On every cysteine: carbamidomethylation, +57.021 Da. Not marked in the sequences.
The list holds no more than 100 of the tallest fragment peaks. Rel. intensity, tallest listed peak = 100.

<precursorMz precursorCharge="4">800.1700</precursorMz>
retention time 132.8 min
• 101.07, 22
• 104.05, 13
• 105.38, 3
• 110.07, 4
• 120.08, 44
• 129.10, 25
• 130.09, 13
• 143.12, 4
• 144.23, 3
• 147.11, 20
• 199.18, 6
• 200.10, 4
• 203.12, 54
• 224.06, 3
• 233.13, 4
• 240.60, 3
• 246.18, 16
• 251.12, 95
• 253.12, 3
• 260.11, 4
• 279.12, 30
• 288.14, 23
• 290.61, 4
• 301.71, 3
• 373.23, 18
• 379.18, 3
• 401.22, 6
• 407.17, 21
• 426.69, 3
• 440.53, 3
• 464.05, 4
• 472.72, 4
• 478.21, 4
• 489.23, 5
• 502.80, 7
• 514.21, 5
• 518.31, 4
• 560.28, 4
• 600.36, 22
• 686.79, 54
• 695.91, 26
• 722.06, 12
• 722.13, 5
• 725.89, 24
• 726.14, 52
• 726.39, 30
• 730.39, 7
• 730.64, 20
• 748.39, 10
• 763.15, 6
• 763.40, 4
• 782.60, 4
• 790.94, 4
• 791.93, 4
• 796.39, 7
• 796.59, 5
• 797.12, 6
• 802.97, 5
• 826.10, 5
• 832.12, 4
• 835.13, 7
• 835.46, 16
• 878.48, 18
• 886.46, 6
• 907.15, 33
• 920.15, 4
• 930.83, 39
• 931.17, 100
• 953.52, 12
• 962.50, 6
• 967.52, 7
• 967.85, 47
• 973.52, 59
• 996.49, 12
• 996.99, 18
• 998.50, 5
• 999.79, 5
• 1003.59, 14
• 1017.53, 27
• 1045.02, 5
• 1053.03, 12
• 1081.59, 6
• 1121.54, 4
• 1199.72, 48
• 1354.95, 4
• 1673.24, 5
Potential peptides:
* FMQASEDLLKEHYVDLKDRPFFAGLVK via the M+1 peak (0.90)
Mods: none; Intensity explained: 48%; Bond coverage: 10 of 26; Neutral mass: 3196.651 Da (M+1 peak)
Peak labels: y1 = 147.11; y2 = 246.18; y12++ = 695.91; y14++ = 802.97; y18++ = 1081.59; y21+++ = 835.13; y23+++ = 907.15; y24+++ = 930.83; y25+++ = 973.52; y25++++ = 730.39; y26++++ = 763.15; b2 = 279.12; b3 = 407.17; b4 = 478.21; y1-H2O = 129.10; y1-NH3 = 130.09; a2 = 251.12; a3 = 379.18; Q immonium = 101.07; M immonium = 104.05; H immonium = 110.07; F immonium = 120.08; y25++++ isotope = 730.64; y26++++ isotope = 763.40; y21+++ isotope = 835.46; y24+++ isotope = 931.17

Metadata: The sample comes from Homo sapiens. Sample details: strain: K562; material: cytoplasmic fraction; extract: total protein; method: nanoLC-MS/MS Q Exactive Plus, data-dependent; fraction: unfractionated. Cleavage enzyme: trypsin. The experiment used HCD for fragmentation.